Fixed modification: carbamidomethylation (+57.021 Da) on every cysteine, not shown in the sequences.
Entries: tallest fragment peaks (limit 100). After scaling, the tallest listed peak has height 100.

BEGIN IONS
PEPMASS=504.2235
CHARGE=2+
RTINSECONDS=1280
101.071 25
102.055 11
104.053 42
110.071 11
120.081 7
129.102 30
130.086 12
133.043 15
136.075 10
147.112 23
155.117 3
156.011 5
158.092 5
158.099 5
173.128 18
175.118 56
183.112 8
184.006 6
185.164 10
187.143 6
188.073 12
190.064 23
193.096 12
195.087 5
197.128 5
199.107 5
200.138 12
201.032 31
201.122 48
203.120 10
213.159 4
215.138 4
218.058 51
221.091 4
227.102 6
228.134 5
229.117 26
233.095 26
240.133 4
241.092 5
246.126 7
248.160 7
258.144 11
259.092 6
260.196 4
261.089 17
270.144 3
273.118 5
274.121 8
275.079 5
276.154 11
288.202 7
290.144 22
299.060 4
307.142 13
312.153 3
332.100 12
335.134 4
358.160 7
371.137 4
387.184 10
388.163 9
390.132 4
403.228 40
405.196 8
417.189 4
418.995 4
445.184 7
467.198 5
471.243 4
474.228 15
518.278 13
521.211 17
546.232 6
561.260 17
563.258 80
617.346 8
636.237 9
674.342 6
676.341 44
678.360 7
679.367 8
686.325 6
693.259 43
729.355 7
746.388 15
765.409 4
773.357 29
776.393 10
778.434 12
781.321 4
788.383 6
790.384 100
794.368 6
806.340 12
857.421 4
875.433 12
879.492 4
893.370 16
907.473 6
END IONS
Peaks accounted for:
175.118  y_1
290.144  y_2
403.228  y_3
563.258  y_4
676.341  y_5
790.384  y_6
218.058  b_2
332.100  b_3
445.184  b_4
158.092  y_1-NH3
273.118  y_2-NH3
546.232  y_4-NH3
773.357  y_6-NH3
387.184  y_6-NH3++
467.198  y_7-NH3++
190.064  a_2
417.189  a_4
388.163  internal CNL
133.043  immonium C(cam)
Sequences that fit:
* GCNLCIDR: 99%
Calculated mass: 1006.4324 Da
Error: +0.0 ppm
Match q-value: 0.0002
Source protein: Uncharacterized protein ZK643.6-like (LOC116300132, A0A6P8I9R6)
Precursor neutral mass: 1006.432 Da
Residues whose order the peaks leave open: G1-C2

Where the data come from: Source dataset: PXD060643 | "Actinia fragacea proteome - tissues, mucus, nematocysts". Sample organism: Actinia fragacea. Proteome survey of the sea anemone Actinia fragacea, comparing the venomous nematocyst extract with four tissues (acrorhagi, tentacles, mesenteric filaments, column) and mucus secretion. Nematocysts were isolated from pooled tentacles of specimen batches, and tissues and mucus were dissected from three specimens, to catalogue toxins, antimicrobial peptides and other bioactive proteins. Experimental condition: extract: SDT buffer protein extract, trypsin digest. For digestion, trypsin was used. MS used: Q Exactive HF.